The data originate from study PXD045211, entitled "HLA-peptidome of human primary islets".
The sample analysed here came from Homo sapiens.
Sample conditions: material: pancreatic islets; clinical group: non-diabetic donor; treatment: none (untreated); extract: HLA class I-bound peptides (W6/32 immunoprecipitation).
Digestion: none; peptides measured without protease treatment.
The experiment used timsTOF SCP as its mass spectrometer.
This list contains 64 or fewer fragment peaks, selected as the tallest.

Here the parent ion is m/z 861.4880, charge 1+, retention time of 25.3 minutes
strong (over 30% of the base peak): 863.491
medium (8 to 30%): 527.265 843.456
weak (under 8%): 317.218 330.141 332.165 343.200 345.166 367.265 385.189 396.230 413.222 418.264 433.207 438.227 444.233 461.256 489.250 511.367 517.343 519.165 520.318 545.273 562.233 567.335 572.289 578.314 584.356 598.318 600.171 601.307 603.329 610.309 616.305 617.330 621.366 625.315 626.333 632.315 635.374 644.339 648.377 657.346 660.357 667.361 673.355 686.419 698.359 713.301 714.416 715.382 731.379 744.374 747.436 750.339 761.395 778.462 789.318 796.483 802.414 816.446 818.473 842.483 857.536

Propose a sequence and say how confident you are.
NVMVTVAK, probability 0.99

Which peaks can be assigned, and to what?
317.218: y3, 332.165: internal MVT, 345.166: b3, 418.264: y4, 444.233: b4, 517.343: y5, 527.265: b5-H2O, 545.273: b5, 626.333: b6-H2O, 644.339: b6, 648.377: y6, 698.359: b7-NH3, 715.382: b7, 747.436: y7, 843.456: precursor-H2O

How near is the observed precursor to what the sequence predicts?
Theoretical m/z 861.4863; mass error +2.0 ppm.

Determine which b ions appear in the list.
b3, b4, b5, b6 and b7.

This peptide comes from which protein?
Signal peptide peptidase (HM13, Q8TCT9), residues 227 to 234.

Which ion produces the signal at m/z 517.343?
The peak at m/z 517.343 belongs to y5, i.e. the last 5 residues (VTVAK), charge 1+.